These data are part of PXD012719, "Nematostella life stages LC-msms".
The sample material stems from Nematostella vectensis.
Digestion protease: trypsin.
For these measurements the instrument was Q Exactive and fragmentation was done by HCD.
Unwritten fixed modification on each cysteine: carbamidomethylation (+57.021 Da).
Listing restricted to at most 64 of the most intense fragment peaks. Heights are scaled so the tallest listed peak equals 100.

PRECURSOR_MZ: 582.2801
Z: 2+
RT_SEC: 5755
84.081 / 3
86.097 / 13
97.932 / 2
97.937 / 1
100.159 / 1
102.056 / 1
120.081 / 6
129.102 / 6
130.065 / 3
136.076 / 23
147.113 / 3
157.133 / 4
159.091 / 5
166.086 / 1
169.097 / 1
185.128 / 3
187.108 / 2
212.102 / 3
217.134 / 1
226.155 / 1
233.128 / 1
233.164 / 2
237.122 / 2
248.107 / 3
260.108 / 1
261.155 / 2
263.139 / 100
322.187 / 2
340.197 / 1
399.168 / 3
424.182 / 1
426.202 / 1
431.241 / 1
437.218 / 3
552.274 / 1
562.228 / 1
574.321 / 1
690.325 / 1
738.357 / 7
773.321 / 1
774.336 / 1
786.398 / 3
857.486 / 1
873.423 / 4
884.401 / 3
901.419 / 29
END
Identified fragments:
166.086,y1 +F
263.139,y2 +P
426.202,y3 +Y
226.155,b2 +KP
340.197,b3 +N
552.274,b5 +PD
738.357,b6 +W
901.419,b7 +Y
322.187,b3-H2O
884.401,b7-NH3
873.423,a7
212.102,PN internal
399.168,PDW internal
424.182,PNPD internal
562.228,PDWY internal
773.321,PNPDWY internal
84.081,K-NH3 immonium
120.081,F immonium
136.076,Y immonium
159.091,W immonium
Peptide matches:
1) KPNPDWYPF: 99%
Modifications: none
Calculated mass: 1162.5447 Da
Backbone bonds with an ion: 6 of 8
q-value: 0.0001
Measured neutral mass: 1162.546 Da